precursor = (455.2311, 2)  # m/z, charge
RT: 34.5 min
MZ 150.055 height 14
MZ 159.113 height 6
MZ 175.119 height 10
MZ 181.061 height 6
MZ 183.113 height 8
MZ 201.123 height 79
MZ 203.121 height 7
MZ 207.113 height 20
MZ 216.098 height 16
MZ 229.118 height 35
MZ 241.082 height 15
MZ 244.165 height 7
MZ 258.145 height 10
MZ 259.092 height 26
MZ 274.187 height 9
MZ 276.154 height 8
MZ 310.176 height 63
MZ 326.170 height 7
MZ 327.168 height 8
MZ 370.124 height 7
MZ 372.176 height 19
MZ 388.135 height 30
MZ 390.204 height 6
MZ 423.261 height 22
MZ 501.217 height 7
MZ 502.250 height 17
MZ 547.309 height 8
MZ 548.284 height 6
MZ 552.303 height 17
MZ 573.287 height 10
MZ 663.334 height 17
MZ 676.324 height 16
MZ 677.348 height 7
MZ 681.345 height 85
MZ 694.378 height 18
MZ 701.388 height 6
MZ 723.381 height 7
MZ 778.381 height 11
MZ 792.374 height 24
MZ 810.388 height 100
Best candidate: VEEEIYK (very high)
Mods: none; Calculated mass: 908.4491 Da; Share of listed intensity explained: 69%; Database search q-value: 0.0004; Protein match: citrate synthase (unknown stereospecificity) (gltA, O66541); Species: Aquifex aeolicus; Observed mass: 908.448 Da; Order not shown by the fragments: Y6-K7
Assigned peaks: 310.176 = y2 | 423.261 = y3 | 552.303 = y4 | 681.345 = y5 | 810.388 = y6 | 229.118 = b2 | 663.334 = y5-H2O | 792.374 = y6-H2O | 201.123 = a2 | 241.082 = int(EE-H2O) | 259.092 = int(EE) | 370.124 = int(EEE-H2O) | 372.176 = int(EEI) | 388.135 = int(EEE) | 501.217 = int(EEEI)

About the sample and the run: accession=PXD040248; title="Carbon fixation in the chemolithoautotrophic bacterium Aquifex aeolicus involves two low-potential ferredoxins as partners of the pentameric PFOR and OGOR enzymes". The material is from Aquifex aeolicus. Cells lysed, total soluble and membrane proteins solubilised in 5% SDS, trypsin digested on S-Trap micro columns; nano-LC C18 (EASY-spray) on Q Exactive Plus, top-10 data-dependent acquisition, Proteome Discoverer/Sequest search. Experimental condition: strain: VF5; material: cells; medium: SME mineral medium with thiosulfate under H2/CO2; time: late exponential phase; extract: total protein extract (5% SDS), S-Trap digestion. Peptides were generated by digestion with trypsin. Peptides were fragmented with HCD.